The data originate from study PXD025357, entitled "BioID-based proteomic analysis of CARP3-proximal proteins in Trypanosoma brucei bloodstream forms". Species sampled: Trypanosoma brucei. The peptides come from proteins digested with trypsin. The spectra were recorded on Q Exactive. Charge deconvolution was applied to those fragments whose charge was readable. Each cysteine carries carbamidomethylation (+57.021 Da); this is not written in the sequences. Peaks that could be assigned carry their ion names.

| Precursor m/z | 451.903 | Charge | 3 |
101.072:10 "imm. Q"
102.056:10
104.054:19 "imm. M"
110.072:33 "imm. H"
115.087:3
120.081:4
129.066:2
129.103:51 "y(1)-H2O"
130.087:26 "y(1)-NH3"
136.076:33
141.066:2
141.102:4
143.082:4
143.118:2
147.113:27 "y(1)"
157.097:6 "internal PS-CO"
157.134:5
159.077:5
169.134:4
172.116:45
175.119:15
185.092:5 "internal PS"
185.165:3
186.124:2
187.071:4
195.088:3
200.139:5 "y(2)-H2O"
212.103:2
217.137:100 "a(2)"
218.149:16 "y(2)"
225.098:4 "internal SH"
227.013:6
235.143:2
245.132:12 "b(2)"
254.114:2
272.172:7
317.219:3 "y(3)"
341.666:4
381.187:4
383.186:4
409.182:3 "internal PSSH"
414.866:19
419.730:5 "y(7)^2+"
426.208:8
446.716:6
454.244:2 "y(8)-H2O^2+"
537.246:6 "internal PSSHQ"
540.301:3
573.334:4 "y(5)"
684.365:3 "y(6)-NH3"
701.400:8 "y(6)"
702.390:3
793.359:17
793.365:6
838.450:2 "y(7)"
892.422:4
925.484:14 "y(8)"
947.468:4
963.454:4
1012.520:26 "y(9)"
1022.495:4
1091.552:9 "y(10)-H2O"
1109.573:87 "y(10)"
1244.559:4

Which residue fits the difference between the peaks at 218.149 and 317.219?
Delta = 99.070; match: valine (V) (residue mass 99.068).

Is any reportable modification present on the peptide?
None.

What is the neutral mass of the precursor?
Computed: 1352.687 Da. Method: (m/z − 1.00728) × 3.

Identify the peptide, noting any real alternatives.
* MIPSSHQQQVAK | very strong, 99%

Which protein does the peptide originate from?
Multifunctional fusion protein (Tb10.70.4280, Q38BS5), residues 68 to 79.